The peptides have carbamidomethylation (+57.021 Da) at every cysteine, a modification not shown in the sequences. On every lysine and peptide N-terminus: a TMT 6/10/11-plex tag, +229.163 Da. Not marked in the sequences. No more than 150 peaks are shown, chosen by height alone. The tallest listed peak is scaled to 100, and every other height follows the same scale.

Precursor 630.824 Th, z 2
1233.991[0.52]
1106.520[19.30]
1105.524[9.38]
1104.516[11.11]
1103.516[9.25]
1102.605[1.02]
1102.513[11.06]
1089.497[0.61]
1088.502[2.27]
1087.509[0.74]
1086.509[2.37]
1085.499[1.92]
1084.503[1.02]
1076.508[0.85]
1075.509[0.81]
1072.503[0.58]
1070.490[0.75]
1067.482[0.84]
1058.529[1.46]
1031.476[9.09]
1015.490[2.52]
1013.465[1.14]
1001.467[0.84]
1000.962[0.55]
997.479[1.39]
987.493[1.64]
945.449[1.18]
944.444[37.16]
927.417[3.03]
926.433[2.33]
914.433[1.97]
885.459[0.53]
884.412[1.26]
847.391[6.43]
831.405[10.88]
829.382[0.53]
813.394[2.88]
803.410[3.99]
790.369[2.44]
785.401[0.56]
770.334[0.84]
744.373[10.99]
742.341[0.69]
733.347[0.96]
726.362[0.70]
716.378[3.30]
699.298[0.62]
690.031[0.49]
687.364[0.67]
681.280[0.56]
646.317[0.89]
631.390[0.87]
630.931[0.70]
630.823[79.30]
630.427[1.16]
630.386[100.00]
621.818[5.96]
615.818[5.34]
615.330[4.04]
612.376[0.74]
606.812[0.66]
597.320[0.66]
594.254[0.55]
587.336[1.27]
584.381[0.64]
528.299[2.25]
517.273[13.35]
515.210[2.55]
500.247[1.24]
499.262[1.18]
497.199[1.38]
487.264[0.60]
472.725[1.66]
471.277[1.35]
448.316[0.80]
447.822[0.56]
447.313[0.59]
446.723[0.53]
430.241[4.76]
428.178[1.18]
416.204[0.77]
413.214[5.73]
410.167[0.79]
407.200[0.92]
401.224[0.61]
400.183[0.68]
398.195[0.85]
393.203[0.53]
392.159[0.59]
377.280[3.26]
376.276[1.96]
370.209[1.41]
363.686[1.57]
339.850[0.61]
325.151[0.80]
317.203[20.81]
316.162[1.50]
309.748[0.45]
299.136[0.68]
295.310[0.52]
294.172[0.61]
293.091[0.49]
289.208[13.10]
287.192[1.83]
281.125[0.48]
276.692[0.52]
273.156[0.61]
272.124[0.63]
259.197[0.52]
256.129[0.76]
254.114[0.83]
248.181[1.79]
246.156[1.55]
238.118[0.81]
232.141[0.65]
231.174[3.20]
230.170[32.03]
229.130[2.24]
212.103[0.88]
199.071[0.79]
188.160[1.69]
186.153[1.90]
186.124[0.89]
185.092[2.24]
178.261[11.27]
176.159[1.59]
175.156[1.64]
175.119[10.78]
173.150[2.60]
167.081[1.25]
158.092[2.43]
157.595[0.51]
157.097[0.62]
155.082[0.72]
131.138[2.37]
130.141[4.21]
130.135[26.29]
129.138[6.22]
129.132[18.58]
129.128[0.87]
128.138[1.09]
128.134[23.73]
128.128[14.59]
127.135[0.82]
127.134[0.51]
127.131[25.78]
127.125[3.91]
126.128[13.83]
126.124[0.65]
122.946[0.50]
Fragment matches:
175.119 y1
246.156 y2
430.241 y4
517.273 y5
646.317 y6
733.347 y7
790.369 y8
847.391 y9
944.444 y10
472.725 y10^2+
317.203 b1
471.277 b3
528.299 b4
615.330 b5
744.373 b6
831.405 b7
1015.490 b9
158.092 y1-NH3
229.130 y2-NH3
316.162 y3-NH3
413.214 y4-NH3
499.262 y5-H2O
500.247 y5-NH3
829.382 y9-H2O
926.433 y10-H2O
927.417 y10-NH3
597.320 b5-H2O
726.362 b6-H2O
813.394 b7-H2O
997.479 b9-H2O
289.208 a1
587.336 a5
716.378 a6
803.410 a7
987.493 a9
621.818 prec-H2O^2+
630.823 prec^2+
155.082 int PG
157.097 int SP-CO
167.081 int SP-H2O
185.092 int SP
212.103 int PGG
238.118 int PSA-H2O
254.114 int SPS-H2O
256.129 int PSA
272.124 int SPS
299.136 int PGGS
428.178 int PGGSE
515.210 int PGGSES
230.170 intact tag
126.124 tag reporter
126.128 tag reporter
127.125 tag reporter
127.131 tag reporter
127.134 tag reporter
127.135 tag reporter
128.128 tag reporter
128.134 tag reporter
128.138 tag reporter
129.128 tag reporter
129.132 tag reporter
129.138 tag reporter
130.135 tag reporter
130.141 tag reporter
131.138 tag reporter
231.174 intact tag isotope
945.449 y10 isotope
Top candidate: SPGGSESPSAR
Est. probability: 99%
Calculated monoisotopic mass: 1259.6309 Da | Intensity explained: 64% | Neutral mass: 1259.633 Da | Order taken from the database: P8-S9

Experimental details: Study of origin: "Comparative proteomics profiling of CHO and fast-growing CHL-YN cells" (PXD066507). Organism: Cricetulus griseus. Recorded for this sample: tmt channels: CHO-K1-IgG cells, CHL-YN-IgG cells, lung tissue (triplicates); fraction: 24. Protein digestion was performed with trypsin. The spectra come from Orbitrap Fusion Lumos, and fragmentation was by HCD.